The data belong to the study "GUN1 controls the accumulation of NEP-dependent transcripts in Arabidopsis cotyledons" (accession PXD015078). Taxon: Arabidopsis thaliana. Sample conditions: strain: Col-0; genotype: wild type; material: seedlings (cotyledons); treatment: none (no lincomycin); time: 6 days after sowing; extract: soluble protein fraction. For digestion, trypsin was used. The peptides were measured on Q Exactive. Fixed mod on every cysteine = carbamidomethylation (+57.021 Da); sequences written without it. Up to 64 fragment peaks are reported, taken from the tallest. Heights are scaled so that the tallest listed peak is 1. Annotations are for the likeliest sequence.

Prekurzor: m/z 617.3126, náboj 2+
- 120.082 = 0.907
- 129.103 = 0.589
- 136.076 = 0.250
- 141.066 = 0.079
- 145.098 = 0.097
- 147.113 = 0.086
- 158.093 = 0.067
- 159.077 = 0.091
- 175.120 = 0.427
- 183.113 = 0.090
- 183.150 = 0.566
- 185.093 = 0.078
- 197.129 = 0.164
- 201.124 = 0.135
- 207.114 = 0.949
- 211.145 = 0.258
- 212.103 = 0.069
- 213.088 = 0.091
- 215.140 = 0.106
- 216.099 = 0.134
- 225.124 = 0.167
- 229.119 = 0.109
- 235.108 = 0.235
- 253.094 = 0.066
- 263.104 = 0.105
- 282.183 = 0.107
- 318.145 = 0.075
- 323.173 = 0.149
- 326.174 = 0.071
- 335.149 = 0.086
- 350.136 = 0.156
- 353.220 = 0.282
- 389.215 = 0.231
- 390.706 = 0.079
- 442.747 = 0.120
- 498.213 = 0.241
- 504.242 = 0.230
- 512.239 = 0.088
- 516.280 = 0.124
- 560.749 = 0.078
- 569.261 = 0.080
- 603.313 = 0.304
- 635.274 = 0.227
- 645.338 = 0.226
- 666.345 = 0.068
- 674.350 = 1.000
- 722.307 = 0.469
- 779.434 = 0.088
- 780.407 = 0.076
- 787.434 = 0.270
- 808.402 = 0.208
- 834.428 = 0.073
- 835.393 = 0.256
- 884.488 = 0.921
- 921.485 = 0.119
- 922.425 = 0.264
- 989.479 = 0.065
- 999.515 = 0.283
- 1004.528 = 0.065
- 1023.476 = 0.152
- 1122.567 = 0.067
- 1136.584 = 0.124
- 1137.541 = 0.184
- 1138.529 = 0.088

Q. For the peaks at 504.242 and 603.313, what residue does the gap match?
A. That is a gap of 99.071, so it matches valine (V) (residue mass 99.068).

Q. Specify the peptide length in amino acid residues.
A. 11 residues long.

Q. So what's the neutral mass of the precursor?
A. 1232.611 Da; that is (m/z − 1.00728) times 2.

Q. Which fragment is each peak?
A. y1+ 175.120 | y3+ 389.215 | y4+ 504.242 | y5+ 603.313 | y6+ 674.350 | y7+ 787.434 | y8+ 884.488 | y8++ 442.747 | y9+ 999.515 | b2+ 235.108 | b3+ 350.136 | y1-NH3+ 158.093 | a2+ 207.114 | internal-PI-CO 183.150 | internal-DP-CO 185.093 | internal-PI 211.145 | internal-DP 213.088 | internal-FD 263.104 | internal-PIA 282.183 | internal-DPI 326.174 | F immonium 120.082

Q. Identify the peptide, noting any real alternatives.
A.
#1 SFDPIAVDVDR, confident, 99%

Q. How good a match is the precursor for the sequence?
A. The m/z should be 617.3091 in theory, so the error is +5.6 ppm.

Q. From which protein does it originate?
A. Protein disulfide isomerase-like 1-3 (PDIL1-3, Q8VX13), residues 522 to 532.

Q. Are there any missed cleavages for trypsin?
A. Zero.